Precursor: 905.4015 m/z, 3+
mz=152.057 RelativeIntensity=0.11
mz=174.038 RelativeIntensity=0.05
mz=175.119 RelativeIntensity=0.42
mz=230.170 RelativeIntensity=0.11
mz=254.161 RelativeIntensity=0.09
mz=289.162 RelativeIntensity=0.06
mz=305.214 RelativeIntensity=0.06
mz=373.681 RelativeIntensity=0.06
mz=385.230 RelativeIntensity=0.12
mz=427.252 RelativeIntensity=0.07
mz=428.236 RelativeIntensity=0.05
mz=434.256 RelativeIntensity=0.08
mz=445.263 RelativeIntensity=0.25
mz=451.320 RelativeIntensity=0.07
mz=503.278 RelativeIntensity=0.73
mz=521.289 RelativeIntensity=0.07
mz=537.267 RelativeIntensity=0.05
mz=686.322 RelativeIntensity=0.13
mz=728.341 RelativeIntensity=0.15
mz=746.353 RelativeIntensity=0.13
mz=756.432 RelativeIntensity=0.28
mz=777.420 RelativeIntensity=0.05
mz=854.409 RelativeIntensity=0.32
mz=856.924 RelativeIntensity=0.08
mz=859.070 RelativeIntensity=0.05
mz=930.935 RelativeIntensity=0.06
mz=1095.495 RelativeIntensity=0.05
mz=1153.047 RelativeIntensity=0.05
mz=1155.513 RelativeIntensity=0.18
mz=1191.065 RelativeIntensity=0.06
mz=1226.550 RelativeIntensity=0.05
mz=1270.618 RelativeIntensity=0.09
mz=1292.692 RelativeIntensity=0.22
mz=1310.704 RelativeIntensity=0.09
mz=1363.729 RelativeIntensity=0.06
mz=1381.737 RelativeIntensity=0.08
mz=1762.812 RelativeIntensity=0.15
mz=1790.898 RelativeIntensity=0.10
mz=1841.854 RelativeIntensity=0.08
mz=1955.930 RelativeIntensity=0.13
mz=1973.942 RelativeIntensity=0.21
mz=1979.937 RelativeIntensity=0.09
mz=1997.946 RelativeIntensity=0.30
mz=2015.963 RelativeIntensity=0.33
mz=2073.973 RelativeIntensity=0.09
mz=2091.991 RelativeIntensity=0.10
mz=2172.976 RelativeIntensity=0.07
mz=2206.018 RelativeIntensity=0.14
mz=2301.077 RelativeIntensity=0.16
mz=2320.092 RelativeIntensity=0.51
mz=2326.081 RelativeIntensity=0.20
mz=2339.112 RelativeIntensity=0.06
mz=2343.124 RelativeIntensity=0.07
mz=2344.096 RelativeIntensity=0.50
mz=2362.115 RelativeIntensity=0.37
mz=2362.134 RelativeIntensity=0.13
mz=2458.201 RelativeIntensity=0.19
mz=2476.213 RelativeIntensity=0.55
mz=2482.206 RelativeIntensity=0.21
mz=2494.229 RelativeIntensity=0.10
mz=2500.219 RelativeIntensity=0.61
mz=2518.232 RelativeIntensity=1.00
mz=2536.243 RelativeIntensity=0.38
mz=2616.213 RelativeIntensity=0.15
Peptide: [+304.2071]-ES[+79.9663]PRPPAAAEAPAGS[+79.9663]DGEDGGRR
Reliability: very likely, 90%
Modified residues: a TMTpro tag on the N-terminus, phosphorylation on S2 and phosphorylation on S15 | Molecular formula: C98[13C]7H171N33[15N]2O45P2 | Theoretical neutral mass: 2713.1819 Da | Mass error: +0.3 ppm | Bonds covered: 5 of 22 | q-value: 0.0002 | Organism: Mus musculus
Peak labels: 175.119 -> y1, 305.214 -> intact tag, 373.681 -> y7++, 427.252 -> y4-H2O, 428.236 -> y4-NH3, 434.256 -> b1, 445.263 -> y4, 503.278 -> b2-H3PO4, 537.267 -> internal PPAAAE, 728.341 -> y7-H2O, 746.353 -> y7, 756.432 -> b4-H3PO4, 854.409 -> b4, 1155.513 -> y12-H3PO4, 1226.550 -> y13-H3PO4, 1292.692 -> b10-H3PO4, 1363.729 -> b11-H3PO4, 1762.812 -> y19-H3PO4, 2015.963 -> y21-H3PO4

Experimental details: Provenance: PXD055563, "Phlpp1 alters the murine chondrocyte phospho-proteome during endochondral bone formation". Material from Mus musculus was analysed. Sample conditions: material: chondrocytes; extract: phosphopeptide enriched (Fe-NTA); fraction: 10. The protease here was trypsin. These spectra were measured on Orbitrap Fusion Lumos.